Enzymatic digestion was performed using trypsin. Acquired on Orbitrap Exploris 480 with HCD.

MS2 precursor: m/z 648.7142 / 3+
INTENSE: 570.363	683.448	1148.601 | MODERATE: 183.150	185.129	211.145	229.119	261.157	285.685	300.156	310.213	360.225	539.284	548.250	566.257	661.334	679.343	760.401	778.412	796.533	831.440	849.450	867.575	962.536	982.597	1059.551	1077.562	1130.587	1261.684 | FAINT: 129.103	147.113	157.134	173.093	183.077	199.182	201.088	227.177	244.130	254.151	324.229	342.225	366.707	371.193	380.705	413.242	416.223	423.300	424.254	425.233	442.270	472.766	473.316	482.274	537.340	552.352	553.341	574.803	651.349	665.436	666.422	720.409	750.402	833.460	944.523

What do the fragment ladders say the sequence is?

Precursor: m/z 648.7142; charge: 3+; neutral mass: 1943.121 Da.

y series (read from the C-terminus; start 19.018, water plus a proton):
y1 147.113: +128.095 = K
y2 261.157: +114.044 = N
y3 360.225: +99.068 = V
y5 570.363: +210.138 = a gap that could be L/I + P
y6 683.448: +113.085 = L/I
y7 796.533: +113.085 = L/I
y8 867.575: +71.042 = A
y9 982.597: +115.022 = D
End of the y ladder to MH+: 961.53 = unidentified residues

From a start of one proton (1.007), the b ions read from the N-terminal end:
b2 201.088: +200.081 = a gap that could be A + E, or C + P
b3 300.156: +99.068 = V
b5 566.257: +266.101 = a gap that could be E + H
b6 679.343: +113.086 = L/I
b7 778.412: +99.069 = V
b8 849.450: +71.038 = A
b9 962.536: +113.086 = L/I
b10 1077.562: +115.026 = D
b11 1148.601: +71.039 = A
b12 1261.684: +113.083 = L/I

These steps get as far as [200.081 Da]V[266.101 Da]LVALDALL[210.138 Da]VNK, leaving the gaps open. Read L as L or I.

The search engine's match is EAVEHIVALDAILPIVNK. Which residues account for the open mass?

Gap 200.081 -> EA (200.080)
Gap 266.101 -> EH (266.102)
Gap 210.138 -> PI (210.137)
The whole peptide comes to 1943.109 Da, against 1943.121 measured.

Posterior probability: 0.99
Ions assigned: y5 at 570.36; y6 at 683.45; b11 at 1148.60; b8 at 849.45; b10 at 1077.56; y3 at 360.23; b7 at 778.41; b8-H2O at 831.44; y2 at 261.16; b6 at 679.34; b7-H2O at 760.40; b10²⁺ at 539.28; b3 at 300.16; y5²⁺ at 285.69; y7 at 796.53; LP internal at 211.15; b9 at 962.54; b5 at 566.26; b6-H2O at 661.33; y9 at 982.60; PIV internal at 310.21; b11-H2O at 1130.59; b10-H2O at 1059.55; b12 at 1261.68; LP-CO internal at 183.15; y8 at 867.58; VE internal at 229.12; AL internal at 185.13; b5-H2O at 548.25; y6²⁺ at 342.23; PIVN internal at 424.25; y1-H2O at 129.10; b8²⁺ at 425.23; AL-CO internal at 157.13; b11²⁺ at 574.80; y5-NH3 at 553.34; LPIV internal at 423.30; b9-H2O at 944.52; b2 at 201.09; y1 at 147.11; a2 at 173.09; b8-H2O²⁺ at 416.22; IL-CO internal at 199.18; a6 at 651.35; b7-H2O²⁺ at 380.71; ILP internal at 324.23; y2-NH3 at 244.13; ALDA internal at 371.19; IL internal at 227.18; LDAI internal at 413.24; b2-H2O at 183.08; y6-NH3 at 666.42; b9-H2O²⁺ at 472.77